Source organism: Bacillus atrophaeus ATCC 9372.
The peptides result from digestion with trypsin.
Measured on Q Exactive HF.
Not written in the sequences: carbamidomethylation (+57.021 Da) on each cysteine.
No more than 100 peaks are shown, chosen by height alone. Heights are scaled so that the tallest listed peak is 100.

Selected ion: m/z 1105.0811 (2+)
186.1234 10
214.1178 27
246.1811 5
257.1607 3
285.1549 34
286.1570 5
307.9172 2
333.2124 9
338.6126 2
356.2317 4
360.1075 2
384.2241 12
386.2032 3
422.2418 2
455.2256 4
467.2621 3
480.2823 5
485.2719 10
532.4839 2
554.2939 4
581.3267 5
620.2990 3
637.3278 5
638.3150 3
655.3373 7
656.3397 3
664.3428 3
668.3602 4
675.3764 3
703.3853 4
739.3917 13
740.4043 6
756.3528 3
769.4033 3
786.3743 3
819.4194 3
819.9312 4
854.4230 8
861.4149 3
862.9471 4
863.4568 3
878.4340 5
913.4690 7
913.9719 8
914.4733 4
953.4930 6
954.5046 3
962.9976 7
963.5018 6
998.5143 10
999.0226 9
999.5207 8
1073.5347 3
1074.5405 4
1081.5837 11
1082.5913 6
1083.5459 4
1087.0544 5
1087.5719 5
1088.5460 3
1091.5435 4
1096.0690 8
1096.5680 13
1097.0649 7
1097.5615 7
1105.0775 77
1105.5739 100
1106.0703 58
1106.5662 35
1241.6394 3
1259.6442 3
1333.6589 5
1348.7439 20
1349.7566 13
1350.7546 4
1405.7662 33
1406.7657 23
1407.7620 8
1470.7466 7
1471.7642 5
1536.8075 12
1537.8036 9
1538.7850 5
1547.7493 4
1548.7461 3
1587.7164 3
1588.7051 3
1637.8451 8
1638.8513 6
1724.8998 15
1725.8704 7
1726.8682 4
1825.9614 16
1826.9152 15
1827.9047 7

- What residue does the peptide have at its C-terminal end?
  The residue is lysine (K).

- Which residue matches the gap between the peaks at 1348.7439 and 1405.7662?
  Spacing 57.0223 -> glycine (G), residue mass 57.0215.

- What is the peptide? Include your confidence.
  NVAVTSTMGPGIKVDASTFSVK
Confidence: 99%

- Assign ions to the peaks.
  [(186.12, "a2"), (214.12, "b2"), (246.18, "y2"), (257.16, "a3"), (285.15, "b3"), (286.16, "b3 13C"), (333.21, "y3"), (384.22, "b4"), (467.26, "b5-H2O"), (480.28, "y4"), (485.27, "b5"), (554.29, "b6-H2O"), (581.33, "y5"), (655.34, "b7-H2O"), (656.34, "b7-H2O 13C"), (668.36, "y6"), (703.39, "y14^2+"), (739.39, "y7"), (786.37, "b8-H2O"), (819.42, "y16^2+"), (854.42, "y8"), (861.41, "b9"), (862.95, "y17^2+"), (913.47, "y18^2+"), (913.97, "y18^2+ 13C"), (914.47, "y18^2+ 13C2"), (953.49, "y9"), (954.50, "y9 13C"), (963.00, "y19^2+"), (963.50, "y19^2+ 13C"), (998.51, "y20^2+"), (999.02, "y20^2+ 13C"), (999.52, "y20^2+ 13C2"), (1081.58, "y10"), (1082.59, "y10 13C"), (1096.07, "prec-H2O^2+"), (1096.57, "prec-NH3^2+"), (1097.06, "prec-NH3^2+ 13C"), (1097.56, "prec-NH3^2+ 13C2"), (1105.08, "prec^2+"), (1105.57, "prec^2+ 13C"), (1106.07, "prec^2+ 13C2"), (1106.57, "prec^2+ 13C3"), (1348.74, "y13"), (1349.76, "y13 13C"), (1350.75, "y13 13C2"), (1405.77, "y14"), (1406.77, "y14 13C"), (1407.76, "y14 13C2"), (1470.75, "b15"), (1536.81, "y15"), (1537.80, "y15 13C"), (1637.85, "y16"), (1638.85, "y16 13C"), (1724.90, "y17")]

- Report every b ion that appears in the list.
  b2, b3, b4, b5, b9 and b15.

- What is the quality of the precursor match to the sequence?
  The theoretical value, m/z 1105.0803, yields a relative error of +0.7 ppm.

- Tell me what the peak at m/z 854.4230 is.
  m/z 854.4230 is y8: the last 8 residues (DASTFSVK), charge 1+.

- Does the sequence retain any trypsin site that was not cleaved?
  No cut occurred after K13, so the count is 1.